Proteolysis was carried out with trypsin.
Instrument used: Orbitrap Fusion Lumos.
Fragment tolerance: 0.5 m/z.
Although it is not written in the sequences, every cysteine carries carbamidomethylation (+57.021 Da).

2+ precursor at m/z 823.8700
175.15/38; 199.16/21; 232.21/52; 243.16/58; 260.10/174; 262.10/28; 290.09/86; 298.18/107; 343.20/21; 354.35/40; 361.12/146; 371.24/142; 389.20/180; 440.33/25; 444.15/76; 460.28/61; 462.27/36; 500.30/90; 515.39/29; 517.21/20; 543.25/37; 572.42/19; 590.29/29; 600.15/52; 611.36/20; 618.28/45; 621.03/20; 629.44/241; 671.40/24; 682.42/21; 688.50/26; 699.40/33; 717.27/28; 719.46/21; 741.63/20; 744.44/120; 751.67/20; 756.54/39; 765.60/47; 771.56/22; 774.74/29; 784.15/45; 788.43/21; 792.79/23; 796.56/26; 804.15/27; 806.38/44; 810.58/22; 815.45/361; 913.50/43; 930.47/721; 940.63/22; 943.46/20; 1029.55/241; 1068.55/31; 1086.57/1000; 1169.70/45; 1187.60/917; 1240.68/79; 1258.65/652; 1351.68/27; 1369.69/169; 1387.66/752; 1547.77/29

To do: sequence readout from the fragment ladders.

The precursor ion (m/z 823.8700, charge 2+) has a neutral mass of 1645.725 Da.

From a start of water plus a proton (19.018), the y ions read from the C-terminal end:
y1 175.15: +156.13 = R
y3 371.24: +196.09 = a gap that may be P + V (this step gives no order)
y4 500.30: +129.06 = E
y5 629.44: +129.14 = E
y6 744.44: +115.00 = D
y7 815.45: +71.01 = A
y8 930.47: +115.02 = D
y9 1029.55: +99.08 = V
y10 1086.57: +57.02 = G
y11 1187.60: +101.03 = T
y12 1258.65: +71.05 = A
y13 1387.66: +129.01 = E
y14 1547.77: +160.11 = C(+57.02)
MH+ - last y ion: 98.96 = V

b ladder, starting at 1.007 for a proton, read from the N-terminus:
b2 260.10: +259.09 = a gap that may be C(+57.02) + V, or K/Q + M (this step gives no order)
b3 389.20: +129.10 = E
b4 460.28: +71.08 = A
b6 618.28: +158.00 = a gap that may be A + S, or G + T (this step gives no order)
b7 717.27: +98.99 = V

Combined: VCEATGVDADEE[gap 196.09]R. These steps give only the mass of each gap.

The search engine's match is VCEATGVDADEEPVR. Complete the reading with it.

The gap of 196.09 is PV, calculated 196.121.
Total: 1645.725 Da calculated, 1645.725 Da from the precursor.

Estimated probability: 0.99
Fragment annotation:
  175.15 y_1
  232.21 a_2
  243.16 b_2-NH3
  260.10 b_2
  354.35 y_3-NH3
  361.12 a_3
  371.24 y_3
  389.20 b_3
  460.28 b_4
  500.30 y_4
  515.39 y_9 2+
  543.25 b_5-H2O
  590.29 a_6
  600.15 b_6-H2O
  611.36 y_5-H2O
  618.28 b_6
  629.44 y_5
  699.40 b_7-H2O
  717.27 b_7
  744.44 y_6
  815.45 y_7
  913.50 y_8-NH3
  930.47 y_8
  1029.55 y_9
  1068.55 y_10-H2O
  1086.57 y_10
  1169.70 y_11-H2O
  1187.60 y_11
  1240.68 y_12-H2O
  1258.65 y_12
  1369.69 y_13-H2O
  1387.66 y_13
  1547.77 y_14